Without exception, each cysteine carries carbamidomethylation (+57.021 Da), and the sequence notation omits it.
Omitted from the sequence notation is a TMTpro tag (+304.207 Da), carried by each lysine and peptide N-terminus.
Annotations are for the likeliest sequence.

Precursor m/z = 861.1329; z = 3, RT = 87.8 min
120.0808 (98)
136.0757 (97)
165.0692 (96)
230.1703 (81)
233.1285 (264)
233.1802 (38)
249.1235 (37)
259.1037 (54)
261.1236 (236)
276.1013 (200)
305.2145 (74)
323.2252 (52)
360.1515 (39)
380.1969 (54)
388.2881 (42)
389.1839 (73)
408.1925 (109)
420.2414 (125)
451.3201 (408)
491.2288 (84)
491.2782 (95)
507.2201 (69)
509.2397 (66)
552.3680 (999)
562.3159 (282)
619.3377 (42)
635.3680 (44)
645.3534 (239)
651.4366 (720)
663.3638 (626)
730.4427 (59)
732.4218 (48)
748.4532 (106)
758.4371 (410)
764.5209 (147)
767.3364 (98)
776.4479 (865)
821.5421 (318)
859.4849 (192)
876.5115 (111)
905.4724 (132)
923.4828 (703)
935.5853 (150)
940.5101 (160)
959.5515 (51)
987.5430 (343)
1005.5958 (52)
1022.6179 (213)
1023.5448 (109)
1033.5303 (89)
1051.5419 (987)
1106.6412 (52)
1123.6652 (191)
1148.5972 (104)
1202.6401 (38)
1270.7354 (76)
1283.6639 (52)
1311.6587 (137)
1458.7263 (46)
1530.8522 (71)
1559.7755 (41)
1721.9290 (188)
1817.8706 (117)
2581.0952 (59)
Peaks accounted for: y2 = 552.3680, b7 = 1051.5419, b5 = 776.4479, y3 = 651.4366, b6 = 923.4828, b4 = 663.3638, b5-H2O = 758.4371, y1 = 451.3201, b7-CH4SO = 987.5430, y5 = 821.5421, b3 = 562.3159, internal PY-CO = 233.1285, b4-H2O = 645.3534, internal PY = 261.1236, y7 = 1022.6179, internal M[Oxidation]Q = 276.1013, b6-CH4SO = 859.4849, y8 = 1123.6652, y6 = 935.5853, y4 = 764.5209, b9 = 1311.6587, b6-H2O = 905.4724, b1 = 420.2414, b14 = 1817.8706, internal PYF = 408.1925, a7 = 1023.5448, a5 = 748.4532, b8 = 1148.5972, imm(F) = 120.0808, imm(Y) = 136.0757, b2 = 491.2782, b7-H2O = 1033.5303, y9 = 1270.7354, tag ion = 305.2145, internal IM[Oxidation]Q = 389.1839, y11 = 1530.8522, internal PYFT = 509.2397, internal SNG = 259.1037, y8-NH3 = 1106.6412, y7-NH3 = 1005.5958, a9 = 1283.6639, b10 = 1458.7263, a4 = 635.3680, b11 = 1559.7755, internal TSNG = 360.1515, internal FT = 249.1235
Sequence: DAATIM[Oxidation]QPYFTSNGLVTK
Confidence in the match: 0.99
Not ruled out: none
Modified residues: oxidation on M6 | Precursor error: +0.5 ppm | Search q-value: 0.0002 | Order not fixed by the main ion series: none

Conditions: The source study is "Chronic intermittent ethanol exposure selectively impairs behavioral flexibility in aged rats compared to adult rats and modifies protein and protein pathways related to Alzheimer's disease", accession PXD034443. Organism: Rattus norvegicus. The sample: material: hippocampus; time: young adult (8 weeks old at start); tmt mix: ethanol gavage and water gavage rats; fraction: 7. The peptides result from digestion with trypsin. The spectra were recorded on Q Exactive HF.